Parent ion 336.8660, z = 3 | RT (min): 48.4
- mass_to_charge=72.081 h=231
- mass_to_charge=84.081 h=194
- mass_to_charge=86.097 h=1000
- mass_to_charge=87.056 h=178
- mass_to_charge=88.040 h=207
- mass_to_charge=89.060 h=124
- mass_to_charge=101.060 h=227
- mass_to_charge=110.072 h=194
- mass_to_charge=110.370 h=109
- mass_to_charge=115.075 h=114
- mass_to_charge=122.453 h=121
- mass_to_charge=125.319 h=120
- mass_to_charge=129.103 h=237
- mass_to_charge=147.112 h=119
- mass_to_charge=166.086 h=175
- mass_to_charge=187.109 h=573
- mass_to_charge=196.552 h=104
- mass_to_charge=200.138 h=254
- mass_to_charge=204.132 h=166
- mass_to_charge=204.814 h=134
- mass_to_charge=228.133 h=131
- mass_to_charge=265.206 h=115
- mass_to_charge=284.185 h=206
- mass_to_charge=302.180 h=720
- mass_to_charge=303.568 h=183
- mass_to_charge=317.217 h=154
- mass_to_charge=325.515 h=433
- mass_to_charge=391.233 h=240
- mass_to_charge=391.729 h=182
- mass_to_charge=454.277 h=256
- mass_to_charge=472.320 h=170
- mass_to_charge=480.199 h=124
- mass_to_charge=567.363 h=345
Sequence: NLDVLHLGK
How sure: 99%
Modified residues: none
Formula: C45H77N13O13
Monoisotopic mass: 1007.5764 Da
Precursor mass error: -0.2 ppm
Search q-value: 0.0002
Taxon: Bos taurus
Annotated peaks:
mz,ion
72.081,imm. V
84.081,imm. K-NH3
86.097,imm. L/I
87.056,a1
88.040,imm. D
110.072,imm. H
129.103,y1-H2O
147.112,y1
187.109,y2-NH3
200.138,a2
204.132,y2
228.133,b2
284.185,y5(2+)
317.217,y3
391.233,y7(2+)
454.277,y4
567.363,y5

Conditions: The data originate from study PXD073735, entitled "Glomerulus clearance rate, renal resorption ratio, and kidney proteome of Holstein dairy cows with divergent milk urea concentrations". Taxon: Bos taurus. Recorded for this sample: strain: German Holstein; material: kidney cortex and medulla; medium: total mixed ration, 15% crude protein. The peptides come from proteins digested with trypsin. The instrument used was Q Exactive HF.